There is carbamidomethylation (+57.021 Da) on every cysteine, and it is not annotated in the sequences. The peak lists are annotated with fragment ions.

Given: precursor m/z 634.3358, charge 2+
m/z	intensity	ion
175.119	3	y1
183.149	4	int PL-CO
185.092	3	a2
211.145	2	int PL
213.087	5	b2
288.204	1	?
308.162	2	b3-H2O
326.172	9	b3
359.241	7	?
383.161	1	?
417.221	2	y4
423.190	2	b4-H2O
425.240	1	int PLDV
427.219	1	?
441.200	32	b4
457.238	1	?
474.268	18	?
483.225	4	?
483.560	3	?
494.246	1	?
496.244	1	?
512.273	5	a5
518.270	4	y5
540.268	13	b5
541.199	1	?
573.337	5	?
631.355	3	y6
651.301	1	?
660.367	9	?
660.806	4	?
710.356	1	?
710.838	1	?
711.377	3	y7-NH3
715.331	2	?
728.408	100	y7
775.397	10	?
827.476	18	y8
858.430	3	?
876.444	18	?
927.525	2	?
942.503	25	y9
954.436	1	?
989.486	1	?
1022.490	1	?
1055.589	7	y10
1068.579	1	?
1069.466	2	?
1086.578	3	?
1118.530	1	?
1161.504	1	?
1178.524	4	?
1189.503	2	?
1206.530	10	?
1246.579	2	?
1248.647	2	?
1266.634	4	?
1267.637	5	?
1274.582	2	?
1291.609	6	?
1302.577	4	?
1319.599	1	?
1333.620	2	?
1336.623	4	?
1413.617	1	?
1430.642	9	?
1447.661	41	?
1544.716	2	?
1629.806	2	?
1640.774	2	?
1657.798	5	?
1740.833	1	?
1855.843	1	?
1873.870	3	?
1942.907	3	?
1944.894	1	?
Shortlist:
1) DPLDVPITGANR | 99%
Mods: none; Formula: C54H90N16O19; Mass error: +0.2 ppm; Matched intensity: 51%; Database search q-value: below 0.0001

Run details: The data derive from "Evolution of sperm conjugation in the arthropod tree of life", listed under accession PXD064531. The study traces how sperm conjugation evolved across arthropods and uses comparative proteomics of spermatostyles (sperm conjugate structures) from true bugs to test for molecular convergence with beetles. Spermatostyles pooled from several males were prepared in two replicate samples per species, each split into four gel slices. The sample: organism: Cuerna striata; material: spermatostyles (pooled from several males); extract: SDS-PAGE gel slice, in-gel tryptic digest; fraction: gel slice 2. Proteolysis was carried out with trypsin. Run on Orbitrap Fusion Lumos.